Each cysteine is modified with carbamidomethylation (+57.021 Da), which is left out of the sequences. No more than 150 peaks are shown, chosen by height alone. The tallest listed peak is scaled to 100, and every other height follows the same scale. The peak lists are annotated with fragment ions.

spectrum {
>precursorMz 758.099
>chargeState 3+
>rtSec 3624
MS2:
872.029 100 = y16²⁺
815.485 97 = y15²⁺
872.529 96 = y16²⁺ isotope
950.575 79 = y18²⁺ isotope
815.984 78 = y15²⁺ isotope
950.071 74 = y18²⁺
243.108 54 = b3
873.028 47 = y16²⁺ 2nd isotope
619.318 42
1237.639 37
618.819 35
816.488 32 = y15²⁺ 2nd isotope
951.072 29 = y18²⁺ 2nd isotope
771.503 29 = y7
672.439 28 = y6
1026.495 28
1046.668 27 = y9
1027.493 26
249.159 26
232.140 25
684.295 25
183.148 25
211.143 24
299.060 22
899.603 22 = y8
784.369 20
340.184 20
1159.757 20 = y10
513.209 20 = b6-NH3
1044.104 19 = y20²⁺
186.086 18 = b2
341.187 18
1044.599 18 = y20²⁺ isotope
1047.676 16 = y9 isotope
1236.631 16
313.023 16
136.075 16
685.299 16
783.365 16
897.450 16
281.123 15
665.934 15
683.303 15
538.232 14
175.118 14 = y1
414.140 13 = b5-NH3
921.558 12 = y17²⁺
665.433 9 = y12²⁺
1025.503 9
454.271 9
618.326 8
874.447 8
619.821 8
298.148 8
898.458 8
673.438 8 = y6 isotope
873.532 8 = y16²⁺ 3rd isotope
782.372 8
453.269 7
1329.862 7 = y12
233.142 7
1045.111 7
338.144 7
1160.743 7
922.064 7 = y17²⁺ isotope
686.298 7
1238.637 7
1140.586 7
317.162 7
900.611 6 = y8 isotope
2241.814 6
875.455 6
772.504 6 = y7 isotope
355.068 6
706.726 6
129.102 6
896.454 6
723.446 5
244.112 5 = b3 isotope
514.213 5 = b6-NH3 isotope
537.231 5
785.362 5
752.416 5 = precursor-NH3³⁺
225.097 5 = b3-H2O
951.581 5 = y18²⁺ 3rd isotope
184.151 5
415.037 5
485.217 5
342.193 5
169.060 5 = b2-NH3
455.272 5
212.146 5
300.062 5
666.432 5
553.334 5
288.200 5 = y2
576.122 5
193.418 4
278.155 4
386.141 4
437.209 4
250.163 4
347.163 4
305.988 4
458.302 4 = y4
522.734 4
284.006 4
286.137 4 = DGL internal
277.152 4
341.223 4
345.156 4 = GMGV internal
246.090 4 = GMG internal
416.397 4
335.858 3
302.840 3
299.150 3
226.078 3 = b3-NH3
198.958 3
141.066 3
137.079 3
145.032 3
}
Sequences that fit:
1) ANGMGVIGQDGLLFKVTLGLIR, 0.99
Modifications: none
Chemical formula: C102H174N28O28S
Calculated mass: 2271.2773 Da
Share of listed intensity explained: 56%
Backbone bonds with an ion: 15 of 21
Source protein: Exosome complex component RRP40 (EXOSC3, Q9NQT5)
Residues the ladder does not order: A1-N2, G8-D10, G11-L12, T17-L18, G19-L20

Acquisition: The sample is from Homo sapiens. Digestion was done with trypsin. The fragments were produced by HCD.